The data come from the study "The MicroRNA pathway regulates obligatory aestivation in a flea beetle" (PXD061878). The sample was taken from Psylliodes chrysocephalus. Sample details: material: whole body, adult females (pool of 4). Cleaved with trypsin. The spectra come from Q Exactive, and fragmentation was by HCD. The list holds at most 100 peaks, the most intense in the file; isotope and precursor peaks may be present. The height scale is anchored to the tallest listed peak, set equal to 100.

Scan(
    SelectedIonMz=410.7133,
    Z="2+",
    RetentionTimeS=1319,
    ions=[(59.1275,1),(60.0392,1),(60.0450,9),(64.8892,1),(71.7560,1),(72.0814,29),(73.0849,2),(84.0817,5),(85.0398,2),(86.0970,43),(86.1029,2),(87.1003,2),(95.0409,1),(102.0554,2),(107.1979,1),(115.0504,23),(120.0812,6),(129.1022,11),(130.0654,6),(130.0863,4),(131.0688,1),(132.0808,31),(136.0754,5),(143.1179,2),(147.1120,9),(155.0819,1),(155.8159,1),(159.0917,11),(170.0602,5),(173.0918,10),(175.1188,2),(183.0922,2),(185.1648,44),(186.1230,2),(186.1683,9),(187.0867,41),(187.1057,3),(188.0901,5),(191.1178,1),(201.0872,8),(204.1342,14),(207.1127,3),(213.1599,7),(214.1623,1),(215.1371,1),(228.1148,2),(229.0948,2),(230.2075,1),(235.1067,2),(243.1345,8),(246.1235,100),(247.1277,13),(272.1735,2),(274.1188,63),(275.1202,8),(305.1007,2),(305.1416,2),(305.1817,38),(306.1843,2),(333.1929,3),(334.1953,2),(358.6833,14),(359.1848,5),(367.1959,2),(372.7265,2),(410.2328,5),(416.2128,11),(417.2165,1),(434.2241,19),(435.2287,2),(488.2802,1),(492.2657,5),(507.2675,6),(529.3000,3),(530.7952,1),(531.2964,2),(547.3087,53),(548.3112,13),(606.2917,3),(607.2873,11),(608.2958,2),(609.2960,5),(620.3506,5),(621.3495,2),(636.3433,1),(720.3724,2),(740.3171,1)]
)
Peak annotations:
246.1235  a2
274.1188  b2
547.3087  y5
86.0970  imm(L/I)
305.1817  y3
434.2241  y4
204.1342  y2
358.6833  y6-NH3 2+
548.3112  y5 M+1
247.1277  a2 M+1
129.1022  y1-H2O
159.0917  imm(W)
416.2128  y4-H2O
147.1120  y1
60.0450  a1
275.1202  b2 M+1
243.1345  int IE
84.0817  imm(K-NH3)
359.1848  y6-NH3 2+ M+1
130.0863  y1-NH3
529.3000  y5-H2O
187.1057  y2-NH3
186.1230  y2-H2O
87.1003  imm(L/I) M+1
306.1843  y3 M+1
435.2287  y4 M+1
367.1959  y6 2+
102.0554  imm(E)
417.2165  y4-H2O M+1
215.1371  int IE-CO
Peptide: SWIETGK
Match probability: 99%
Also possible: nothing close
Modified residues: none
Elemental formula: C37H57N9O12
Monoisotopic mass: 819.4127 Da
Error: -0.8 ppm
Matched intensity: 59%
Protein's organism: Psylliodes chrysocephalus
Precursor neutral mass: 819.412 Da
Residues the ladder does not order: none